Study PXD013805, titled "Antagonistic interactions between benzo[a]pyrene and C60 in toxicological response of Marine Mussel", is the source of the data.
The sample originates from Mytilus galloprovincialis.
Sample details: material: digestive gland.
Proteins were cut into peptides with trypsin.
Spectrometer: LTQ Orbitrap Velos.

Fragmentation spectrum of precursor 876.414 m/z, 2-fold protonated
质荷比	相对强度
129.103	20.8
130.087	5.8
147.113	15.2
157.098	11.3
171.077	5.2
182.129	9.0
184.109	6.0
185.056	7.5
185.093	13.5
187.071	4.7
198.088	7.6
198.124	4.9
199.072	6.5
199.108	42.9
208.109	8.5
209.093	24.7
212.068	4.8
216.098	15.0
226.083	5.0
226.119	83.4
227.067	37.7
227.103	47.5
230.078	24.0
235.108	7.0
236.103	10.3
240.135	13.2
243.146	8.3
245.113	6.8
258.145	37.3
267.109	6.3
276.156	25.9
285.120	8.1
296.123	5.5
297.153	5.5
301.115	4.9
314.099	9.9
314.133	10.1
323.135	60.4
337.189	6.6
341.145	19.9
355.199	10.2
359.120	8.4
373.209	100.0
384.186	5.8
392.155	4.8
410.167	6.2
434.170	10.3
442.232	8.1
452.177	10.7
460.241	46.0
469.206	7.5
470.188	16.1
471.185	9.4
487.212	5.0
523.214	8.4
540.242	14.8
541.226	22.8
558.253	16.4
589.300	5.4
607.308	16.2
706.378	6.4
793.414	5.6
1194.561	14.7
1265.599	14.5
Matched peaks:
147.113 → y1 +K
276.156 → y2 +E
373.209 → y3 +P
460.241 → y4 +S
607.308 → y5 +F
706.378 → y6 +V
793.414 → y7 +S
1194.561 → y11
1265.599 → y12 +A
359.120 → b3 +[Acetyl]-SDN
487.212 → b4 +K
558.253 → b5 +A
129.103 → y1-H2O
130.087 → y1-NH3
258.145 → y2-H2O
355.199 → y3-H2O
442.232 → y4-H2O
589.300 → y5-H2O
227.067 → b2-H2O
469.206 → b4-H2O
470.188 → b4-NH3
540.242 → b5-H2O
541.226 → b5-NH3
157.098 → internal SP-CO
185.093 → internal SP
187.071 → internal GE
198.088 → internal NT-H2O
199.108 → internal PE-CO
209.093 → internal PE-H2O
216.098 → internal NT
227.103 → internal PE
230.078 → internal DN
235.108 → internal FS
243.146 → internal NK
296.123 → internal SPE-H2O
301.115 → internal GEN
314.133 → internal SPE
Shortlist: {"[Acetyl]-SDNKAGENTSVFSPEK": "near certain"}
PTMs: acetylation on the N-terminus; Calculated mass: 1750.8010 Da; Matched intensity: 67%; Backbone bonds with an ion: 10 of 15; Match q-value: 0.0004; Stretches of unproven order: S1-N3, G6-T9